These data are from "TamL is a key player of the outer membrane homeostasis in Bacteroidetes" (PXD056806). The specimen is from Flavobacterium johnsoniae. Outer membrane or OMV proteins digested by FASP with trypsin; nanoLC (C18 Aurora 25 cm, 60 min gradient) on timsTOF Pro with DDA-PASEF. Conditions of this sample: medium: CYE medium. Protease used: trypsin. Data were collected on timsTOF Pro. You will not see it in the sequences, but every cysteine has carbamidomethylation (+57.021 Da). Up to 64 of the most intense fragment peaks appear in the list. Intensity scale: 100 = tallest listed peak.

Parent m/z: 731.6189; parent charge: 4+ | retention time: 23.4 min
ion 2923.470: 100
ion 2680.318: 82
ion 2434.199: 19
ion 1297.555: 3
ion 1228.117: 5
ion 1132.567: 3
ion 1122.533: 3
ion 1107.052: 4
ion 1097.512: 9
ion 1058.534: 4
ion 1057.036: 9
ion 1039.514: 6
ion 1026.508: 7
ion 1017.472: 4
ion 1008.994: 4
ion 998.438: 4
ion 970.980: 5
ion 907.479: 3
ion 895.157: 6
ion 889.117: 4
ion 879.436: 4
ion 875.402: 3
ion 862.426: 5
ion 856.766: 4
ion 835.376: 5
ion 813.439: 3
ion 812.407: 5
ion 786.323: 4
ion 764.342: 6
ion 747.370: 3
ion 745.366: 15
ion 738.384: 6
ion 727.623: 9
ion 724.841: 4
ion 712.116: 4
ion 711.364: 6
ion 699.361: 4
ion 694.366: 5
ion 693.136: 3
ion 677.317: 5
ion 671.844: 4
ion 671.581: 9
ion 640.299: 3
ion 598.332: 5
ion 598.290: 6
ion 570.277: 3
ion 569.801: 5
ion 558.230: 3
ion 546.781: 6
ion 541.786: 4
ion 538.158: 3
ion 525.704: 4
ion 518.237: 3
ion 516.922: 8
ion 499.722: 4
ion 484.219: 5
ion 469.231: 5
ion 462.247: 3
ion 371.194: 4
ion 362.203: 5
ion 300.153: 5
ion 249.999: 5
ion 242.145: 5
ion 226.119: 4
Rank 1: NKPEEITPEKTDSPAAENVKPAAEETK
Est. probability: 0.90
Monoisotopic mass: 2922.4458 Da | Precursor mass error: +0.2 ppm | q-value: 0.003 | Cleavage: one end was not made by the enzyme
Peak assignments: 745.37 [y7]; 879.44 [y17(2+)]; 1107.05 [y21(2+)]; 738.38 [y21(3+)]; 1228.12 [y23(2+)]; 598.29 [b5]; 711.36 [b6]; 812.41 [b7]; 570.28 [b16(3+)]; 226.12 [b2-NH3]; 1017.47 [b19-NH3(2+)]; 2923.47 [precursor]